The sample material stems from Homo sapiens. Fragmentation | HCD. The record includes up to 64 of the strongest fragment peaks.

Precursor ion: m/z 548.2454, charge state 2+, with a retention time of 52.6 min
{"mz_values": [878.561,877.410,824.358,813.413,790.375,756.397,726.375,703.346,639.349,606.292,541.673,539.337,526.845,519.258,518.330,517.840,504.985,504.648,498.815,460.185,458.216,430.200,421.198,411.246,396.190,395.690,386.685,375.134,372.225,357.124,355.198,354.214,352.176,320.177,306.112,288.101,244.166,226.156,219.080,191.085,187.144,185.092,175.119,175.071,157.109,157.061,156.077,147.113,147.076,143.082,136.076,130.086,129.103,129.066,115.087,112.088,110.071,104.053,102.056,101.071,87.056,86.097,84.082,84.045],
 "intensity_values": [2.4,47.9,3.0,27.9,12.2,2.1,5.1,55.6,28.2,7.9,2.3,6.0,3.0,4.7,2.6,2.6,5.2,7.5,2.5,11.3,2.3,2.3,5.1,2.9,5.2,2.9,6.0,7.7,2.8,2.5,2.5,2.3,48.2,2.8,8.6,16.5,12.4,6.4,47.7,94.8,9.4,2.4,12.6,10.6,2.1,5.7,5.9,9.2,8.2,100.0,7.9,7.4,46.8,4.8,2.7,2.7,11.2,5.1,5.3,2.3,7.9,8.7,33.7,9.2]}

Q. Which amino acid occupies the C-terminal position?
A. Lysine (K).

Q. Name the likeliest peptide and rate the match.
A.
1. SMSSPSM(+15.99)QPK, secure, 99%

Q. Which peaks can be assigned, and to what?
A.
84.05,imm. Q-NH3
84.08,imm. K-NH3
101.07,imm. Q
104.05,imm. M
129.10,y1-H2O
130.09,y1-NH3
147.08,int(SS-CO)
147.11,y1
157.06,int(SS-H2O)
175.07,int(SS)
185.09,int(SP)
191.09,a2
219.08,b2
226.16,y2-H2O
244.17,y2
288.10,b3-H2O
306.11,b3
320.18,y6-CH4SO²⁺
352.18,y6²⁺
354.21,y3-H2O
355.20,y3-NH3
372.23,y3
375.13,b4-H2O
386.69,y7-H2O²⁺
395.69,y7²⁺
430.20,y8-H2O²⁺
460.19,int(PSM(+15.99)Q)
519.26,y4
606.29,y5
639.35,y6-CH4SO
703.35,y6
726.38,y7-CH4SO
790.38,y7
813.41,y8-CH4SO
877.41,y8

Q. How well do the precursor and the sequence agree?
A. Error in ppm: +2.4 (calculated m/z 548.2441).

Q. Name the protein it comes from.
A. Liprin-alpha-1 (PPFIA1, Q13136), residues 1169 to 1178.

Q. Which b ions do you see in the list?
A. b2 and b3.

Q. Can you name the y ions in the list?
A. y1, y2, y3, y4, y5, y6, y7 and y8.